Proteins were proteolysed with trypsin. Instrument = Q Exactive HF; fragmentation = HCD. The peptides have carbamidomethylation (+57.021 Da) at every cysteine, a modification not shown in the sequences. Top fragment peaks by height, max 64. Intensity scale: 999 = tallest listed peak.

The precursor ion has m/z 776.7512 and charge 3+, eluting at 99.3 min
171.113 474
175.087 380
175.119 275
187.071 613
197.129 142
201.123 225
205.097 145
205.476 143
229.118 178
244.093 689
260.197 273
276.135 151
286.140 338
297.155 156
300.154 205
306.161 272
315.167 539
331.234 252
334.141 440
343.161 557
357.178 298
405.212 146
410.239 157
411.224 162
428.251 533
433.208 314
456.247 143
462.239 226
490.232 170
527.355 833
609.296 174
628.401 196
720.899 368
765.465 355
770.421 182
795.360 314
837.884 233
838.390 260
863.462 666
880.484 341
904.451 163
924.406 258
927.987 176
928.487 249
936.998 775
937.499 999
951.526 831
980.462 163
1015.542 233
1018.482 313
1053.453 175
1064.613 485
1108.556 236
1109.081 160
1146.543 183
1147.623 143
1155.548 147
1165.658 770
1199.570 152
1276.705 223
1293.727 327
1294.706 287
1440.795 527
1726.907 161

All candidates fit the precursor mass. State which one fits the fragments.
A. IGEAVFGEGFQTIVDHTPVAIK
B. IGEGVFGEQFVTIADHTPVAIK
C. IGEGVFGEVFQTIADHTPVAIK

Candidate C. Matched b and y ions stand at 8 for A, 16 for B and 19 for C.

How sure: high, 99%
Fragment ions:
m/z 260.197: y(2) +IK
m/z 331.234: y(3) +A
m/z 527.355: y(5) +PV
m/z 628.401: y(6) +T
m/z 765.465: y(7) +H
m/z 880.484: y(8) +D
m/z 951.526: y(9) +A
m/z 1064.613: y(10) +I
m/z 1165.658: y(11) +T
m/z 1293.727: y(12) +Q
m/z 1440.795: y(13) +F
m/z 720.899: y(13)²⁺
m/z 770.421: y(14)²⁺ +V
m/z 863.462: y(16)²⁺ +GE
m/z 936.998: y(17)²⁺ +F
m/z 171.113: b(2) +IG
m/z 300.154: b(3) +E
m/z 357.178: b(4) +G
m/z 456.247: b(5) +V
m/z 1276.705: y(12)-NH3
m/z 927.987: y(17)-H2O²⁺
m/z 928.487: y(17)-NH3²⁺
m/z 1146.543: b(11)-NH3
m/z 428.251: a(5)
m/z 187.071: internal GE
m/z 197.129: internal PV
m/z 201.123: internal EV-CO
m/z 205.097: internal FG
m/z 229.118: internal EV
m/z 244.093: internal GEG
m/z 276.135: internal FQ
m/z 286.140: internal EGV
m/z 334.141: internal FGE
m/z 343.161: internal GEGV
m/z 433.208: internal EGVF
m/z 937.499: y(17)²⁺ 13C